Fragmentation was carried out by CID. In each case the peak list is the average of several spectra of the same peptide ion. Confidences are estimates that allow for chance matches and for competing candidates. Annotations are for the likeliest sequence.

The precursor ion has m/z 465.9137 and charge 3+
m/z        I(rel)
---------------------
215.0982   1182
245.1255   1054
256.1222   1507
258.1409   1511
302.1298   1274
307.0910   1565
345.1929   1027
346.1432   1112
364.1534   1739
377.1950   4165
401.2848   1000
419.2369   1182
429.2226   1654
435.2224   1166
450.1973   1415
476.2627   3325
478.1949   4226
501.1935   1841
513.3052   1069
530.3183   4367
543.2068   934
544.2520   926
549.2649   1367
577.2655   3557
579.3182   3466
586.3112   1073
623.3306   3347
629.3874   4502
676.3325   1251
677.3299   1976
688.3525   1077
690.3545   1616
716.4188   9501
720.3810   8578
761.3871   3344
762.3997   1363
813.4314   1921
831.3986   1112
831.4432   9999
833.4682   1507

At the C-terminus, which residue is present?
Lysine, K.

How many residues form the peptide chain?
A total of 12 residues.

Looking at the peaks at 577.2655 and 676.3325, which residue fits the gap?
The gap amounts to 99.0670; the matching residue is valine (V) at residue mass 99.0684.

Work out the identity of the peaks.
m/z 377.1950: y3
m/z 476.2627: y4
m/z 623.3306: y5
m/z 720.3810: y6
m/z 478.1949: b4
m/z 577.2655: b5
m/z 676.3325: b6
m/z 258.1409: y2-H2O
m/z 450.1973: a4
m/z 549.2649: a5
m/z 346.1432: internal PEH-H2O
m/z 364.1534: internal PEH

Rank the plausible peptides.
NPEHVVPFVTEK, 0.99

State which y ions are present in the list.
y3, y4, y5 and y6.

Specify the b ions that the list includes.
b4, b5 and b6.